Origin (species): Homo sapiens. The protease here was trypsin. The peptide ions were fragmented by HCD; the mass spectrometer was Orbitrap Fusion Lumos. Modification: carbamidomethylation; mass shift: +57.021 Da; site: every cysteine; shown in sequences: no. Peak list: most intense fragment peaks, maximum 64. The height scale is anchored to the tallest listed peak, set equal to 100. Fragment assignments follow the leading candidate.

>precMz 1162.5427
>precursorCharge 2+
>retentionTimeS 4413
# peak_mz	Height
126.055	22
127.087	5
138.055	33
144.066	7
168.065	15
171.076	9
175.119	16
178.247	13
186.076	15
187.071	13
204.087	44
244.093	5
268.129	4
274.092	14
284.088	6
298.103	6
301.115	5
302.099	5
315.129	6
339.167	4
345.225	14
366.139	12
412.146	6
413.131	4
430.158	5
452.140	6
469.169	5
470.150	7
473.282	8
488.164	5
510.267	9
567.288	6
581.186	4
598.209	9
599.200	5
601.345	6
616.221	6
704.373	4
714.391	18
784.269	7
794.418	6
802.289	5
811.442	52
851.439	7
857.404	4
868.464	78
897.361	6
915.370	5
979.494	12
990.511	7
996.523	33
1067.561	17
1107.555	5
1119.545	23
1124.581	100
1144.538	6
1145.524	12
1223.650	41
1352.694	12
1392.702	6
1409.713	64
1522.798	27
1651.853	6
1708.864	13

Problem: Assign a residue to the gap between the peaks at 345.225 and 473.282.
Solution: The residue mass of glutamine (Q) is 128.059, which matches the gap of 128.057.

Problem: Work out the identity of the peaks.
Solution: 175.12: y1; 345.23: y3; 473.28: y4; 601.35: y6; 714.39: y7; 811.44: y8; 868.46: y9; 996.52: y10; 1067.56: y11; 1124.58: y12; 1223.65: y13; 1352.69: y14; 1409.71: y15; 1522.80: y16; 1651.85: y17; 1708.86: y18; 187.07: b2; 488.16: b5; 616.22: b6; 802.29: b8; 915.37: b9; 794.42: y8-NH3; 851.44: y9-NH3; 979.49: y10-NH3; 1107.56: y12-NH3; 298.10: b3-H2O; 470.15: b5-H2O; 598.21: b6-H2O; 599.20: b6-NH3; 784.27: b8-H2O; 897.36: b9-H2O; 171.08: internal P[Oxidation]G; 244.09: internal DQ; 268.13: internal GPP[Oxidation]; 284.09: internal EGD-H2O; 301.12: internal GDQ; 302.10: internal EGD; 315.13: internal QGE; 339.17: internal PP[Oxidation]GA; 430.16: internal EGDQ

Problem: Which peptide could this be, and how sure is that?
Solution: GEEGDQGELGEVGAQGPP[Oxidation]GAQGLR [fairly confident, 90%]

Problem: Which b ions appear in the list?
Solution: b2, b5, b6, b8 and b9.

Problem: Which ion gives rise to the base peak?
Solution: Peak m/z 1124.581 -> y12: the last 12 residues (GAQGPPGAQGLR), charge 1+.

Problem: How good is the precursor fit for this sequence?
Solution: Calc. m/z 1162.5411, error +1.4 ppm.